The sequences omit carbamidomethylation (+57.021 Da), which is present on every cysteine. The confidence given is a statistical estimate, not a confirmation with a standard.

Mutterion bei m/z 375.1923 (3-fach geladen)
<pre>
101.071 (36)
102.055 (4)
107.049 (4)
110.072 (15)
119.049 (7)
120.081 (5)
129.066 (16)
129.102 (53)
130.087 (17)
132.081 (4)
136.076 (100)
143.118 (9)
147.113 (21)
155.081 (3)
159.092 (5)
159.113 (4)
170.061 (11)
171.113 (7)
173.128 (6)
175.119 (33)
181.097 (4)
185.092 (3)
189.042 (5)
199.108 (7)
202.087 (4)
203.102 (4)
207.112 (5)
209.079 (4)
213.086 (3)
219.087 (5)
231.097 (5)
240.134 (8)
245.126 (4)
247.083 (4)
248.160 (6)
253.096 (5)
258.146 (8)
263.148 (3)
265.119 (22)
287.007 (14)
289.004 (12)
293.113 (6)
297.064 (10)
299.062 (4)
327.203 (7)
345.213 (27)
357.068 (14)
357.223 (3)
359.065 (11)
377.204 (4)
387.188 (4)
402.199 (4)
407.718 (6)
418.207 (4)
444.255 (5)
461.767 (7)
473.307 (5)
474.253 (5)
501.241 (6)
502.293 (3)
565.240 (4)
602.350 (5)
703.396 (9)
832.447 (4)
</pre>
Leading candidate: GAYETEKPTK - 99%
Calculated mass: 1122.5557 Da
Precursor mass error: -0.6 ppm
Order taken from the database: G1-A2
Fragment ions:
<pre>
101.071 (36) = a2
102.055 (4) = imm(E)
107.049 (4) = ?
110.072 (15) = ?
119.049 (7) = ?
120.081 (5) = ?
129.066 (16) = b2
129.102 (53) = y1-H2O
130.087 (17) = y1-NH3
132.081 (4) = ?
136.076 (100) = imm(Y)
143.118 (9) = ?
147.113 (21) = y1
155.081 (3) = ?
159.092 (5) = ?
159.113 (4) = ?
170.061 (11) = ?
171.113 (7) = ?
173.128 (6) = ?
175.119 (33) = ?
181.097 (4) = ?
185.092 (3) = ?
189.042 (5) = ?
199.108 (7) = ?
202.087 (4) = ?
203.102 (4) = ?
207.112 (5) = ?
209.079 (4) = ?
213.086 (3) = ?
219.087 (5) = ?
231.097 (5) = ?
240.134 (8) = ?
245.126 (4) = ?
247.083 (4) = ?
248.160 (6) = y2
253.096 (5) = ?
258.146 (8) = ?
263.148 (3) = ?
265.119 (22) = ?
287.007 (14) = ?
289.004 (12) = ?
293.113 (6) = ?
297.064 (10) = ?
299.062 (4) = ?
327.203 (7) = y3-H2O
345.213 (27) = y3
357.068 (14) = ?
357.223 (3) = ?
359.065 (11) = ?
377.204 (4) = ?
387.188 (4) = ?
402.199 (4) = ?
407.718 (6) = y7-H2O(2+)
418.207 (4) = ?
444.255 (5) = ?
461.767 (7) = ?
473.307 (5) = y4
474.253 (5) = ?
501.241 (6) = ?
502.293 (3) = ?
565.240 (4) = ?
602.350 (5) = y5
703.396 (9) = y6
832.447 (4) = y7
</pre>

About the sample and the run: The sample material stems from Arabidopsis thaliana. The sample: genotype: FER-GFP transgenic; treatment: FER-GFP pull-down. Digest: trypsin. Fragmentation: HCD; instrument: Q Exactive Plus.